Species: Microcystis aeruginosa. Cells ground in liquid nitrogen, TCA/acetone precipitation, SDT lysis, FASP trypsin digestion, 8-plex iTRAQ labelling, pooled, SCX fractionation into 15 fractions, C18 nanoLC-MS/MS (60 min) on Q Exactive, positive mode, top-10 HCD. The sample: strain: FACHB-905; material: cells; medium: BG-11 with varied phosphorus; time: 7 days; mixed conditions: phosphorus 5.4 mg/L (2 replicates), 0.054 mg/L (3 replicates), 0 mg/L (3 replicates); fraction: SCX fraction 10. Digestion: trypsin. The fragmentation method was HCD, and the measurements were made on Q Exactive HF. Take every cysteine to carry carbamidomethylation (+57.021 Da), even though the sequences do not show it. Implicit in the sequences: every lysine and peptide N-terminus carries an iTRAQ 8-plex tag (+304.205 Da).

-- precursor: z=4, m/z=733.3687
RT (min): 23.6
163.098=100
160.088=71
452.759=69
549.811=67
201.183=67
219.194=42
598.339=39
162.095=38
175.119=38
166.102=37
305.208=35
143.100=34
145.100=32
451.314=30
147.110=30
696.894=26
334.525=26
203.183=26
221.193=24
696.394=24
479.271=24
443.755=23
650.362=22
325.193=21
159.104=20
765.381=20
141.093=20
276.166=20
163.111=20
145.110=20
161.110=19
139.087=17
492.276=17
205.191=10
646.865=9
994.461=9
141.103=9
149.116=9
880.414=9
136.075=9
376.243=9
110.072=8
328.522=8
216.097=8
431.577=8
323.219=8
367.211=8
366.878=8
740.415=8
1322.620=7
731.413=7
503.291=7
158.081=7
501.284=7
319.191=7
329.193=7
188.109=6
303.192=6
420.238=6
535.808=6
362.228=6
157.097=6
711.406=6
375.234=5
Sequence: GSTRPTPPPPVSQTDNNDDFQVTR - firm, 99%
Monoisotopic mass: 2929.4473 Da; Precursor mass error: -0.5 ppm; Matched intensity: 31%; Bonds covered: 15 of 23; Protein: N-acetylmuramoyl-L-alanine amidase (MAE_55580, B0JGW4); Position in protein: 149-172; Protein's organism: Microcystis aeruginosa; Order not fixed by the main ion series: S2-T6, S12-N16
Fragment matches:
175.119 → y1
276.166 → y2
375.234 → y3
503.291 → y4
650.362 → y5
765.381 → y6
880.414 → y7
994.461 → y8
362.228 → b1
452.759 → b6^2
501.284 → b7^2
549.811 → b8^2
598.339 → b9^2
646.865 → b10^2
696.394 → b11^2
443.755 → b6-H2O^2
492.276 → b7-H2O^2
696.894 → b11^2 13C